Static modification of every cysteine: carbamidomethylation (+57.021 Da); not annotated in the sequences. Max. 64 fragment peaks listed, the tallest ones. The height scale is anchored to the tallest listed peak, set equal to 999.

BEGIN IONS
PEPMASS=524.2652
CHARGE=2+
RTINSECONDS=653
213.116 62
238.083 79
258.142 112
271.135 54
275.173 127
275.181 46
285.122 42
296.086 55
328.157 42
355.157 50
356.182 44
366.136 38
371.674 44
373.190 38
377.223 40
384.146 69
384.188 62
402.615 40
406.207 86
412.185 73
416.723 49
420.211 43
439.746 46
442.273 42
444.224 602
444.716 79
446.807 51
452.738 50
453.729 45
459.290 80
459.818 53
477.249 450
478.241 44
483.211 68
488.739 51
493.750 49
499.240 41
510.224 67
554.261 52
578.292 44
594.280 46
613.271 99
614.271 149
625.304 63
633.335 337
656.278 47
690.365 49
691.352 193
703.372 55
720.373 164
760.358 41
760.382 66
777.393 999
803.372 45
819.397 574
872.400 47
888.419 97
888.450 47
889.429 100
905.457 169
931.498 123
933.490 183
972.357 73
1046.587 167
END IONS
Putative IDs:
  AAQGSGVAMQK (secure)
Explained intensity: 51% | Backbone bonds with an ion: 8 of 10 | Protein: Cystine-binding protein (CCNA_01508, A0A0H3C890) | Order not fixed by the main ion series: G6-V7, Q10-K11
Fragment ions:
777.393 → y8+
444.224 → y9-H2O++
477.249 → y4+
633.335 → y6+
905.457 → y9+
720.373 → y7+
275.173 → y2+
258.142 → y2-NH3+
889.429 → y9-NH3+ 13C
888.419 → y9-NH3+
406.207 → y3+
444.716 → y9-NH3++
625.304 → b8-NH3+
271.135 → b3+
554.261 → b7-NH3+
488.739 → y10++
328.157 → b4+
760.358 → y8-NH3+

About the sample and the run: The origin of the sample is Caulobacter vibrioides NA1000. Recorded for this sample: strain: NA1000; medium: PYE. Proteins were digested with trypsin. Acquisition was done on timsTOF Pro.